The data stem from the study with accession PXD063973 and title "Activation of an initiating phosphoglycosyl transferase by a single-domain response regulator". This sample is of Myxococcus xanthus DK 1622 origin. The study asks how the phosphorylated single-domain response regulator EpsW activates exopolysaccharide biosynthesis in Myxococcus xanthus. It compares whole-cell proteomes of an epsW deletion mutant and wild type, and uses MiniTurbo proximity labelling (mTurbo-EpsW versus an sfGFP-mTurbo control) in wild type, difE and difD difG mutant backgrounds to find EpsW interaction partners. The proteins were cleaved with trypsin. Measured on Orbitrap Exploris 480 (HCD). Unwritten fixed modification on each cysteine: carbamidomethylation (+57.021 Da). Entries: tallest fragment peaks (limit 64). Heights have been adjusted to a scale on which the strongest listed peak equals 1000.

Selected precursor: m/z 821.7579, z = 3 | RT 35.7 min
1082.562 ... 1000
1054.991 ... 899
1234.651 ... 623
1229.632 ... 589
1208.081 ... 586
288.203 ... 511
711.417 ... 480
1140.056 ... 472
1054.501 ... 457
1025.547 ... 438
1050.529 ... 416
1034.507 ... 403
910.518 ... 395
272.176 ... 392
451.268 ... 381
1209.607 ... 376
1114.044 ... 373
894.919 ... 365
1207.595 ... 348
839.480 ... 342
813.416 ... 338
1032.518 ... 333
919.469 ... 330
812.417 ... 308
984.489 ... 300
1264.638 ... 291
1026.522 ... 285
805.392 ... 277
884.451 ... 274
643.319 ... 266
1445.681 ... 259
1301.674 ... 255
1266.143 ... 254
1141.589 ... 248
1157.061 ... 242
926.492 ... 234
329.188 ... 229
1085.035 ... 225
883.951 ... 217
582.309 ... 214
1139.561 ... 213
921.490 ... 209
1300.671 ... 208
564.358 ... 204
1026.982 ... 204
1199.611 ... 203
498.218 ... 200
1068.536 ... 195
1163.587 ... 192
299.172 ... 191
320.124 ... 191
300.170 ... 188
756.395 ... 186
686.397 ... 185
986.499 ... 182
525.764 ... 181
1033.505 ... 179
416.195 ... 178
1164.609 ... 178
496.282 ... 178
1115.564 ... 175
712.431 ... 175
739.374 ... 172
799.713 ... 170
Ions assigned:
288.203 y2
451.268 y3
564.358 y4
711.417 y5
839.480 y6
910.518 y7
1025.547 y8
1082.562 y9
1229.632 y10
1300.671 y11
1026.522 y18++
299.172 b3
1050.529 b10
525.764 b10++
582.309 b11++
1234.651 b12
1032.518 b10-H2O
1033.505 b10-NH3
320.124 internal-FGD
1301.674 y11 13C
Proposed peptide: AQVLLHDGDTLAFGDAQFLYLR, probability 99%
Modifications: none
Elemental formula: C113H171N29O33
Intensity explained: 38%
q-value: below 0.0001
Source protein: FHA domain protein (MXAN_3988, Q1D5A5)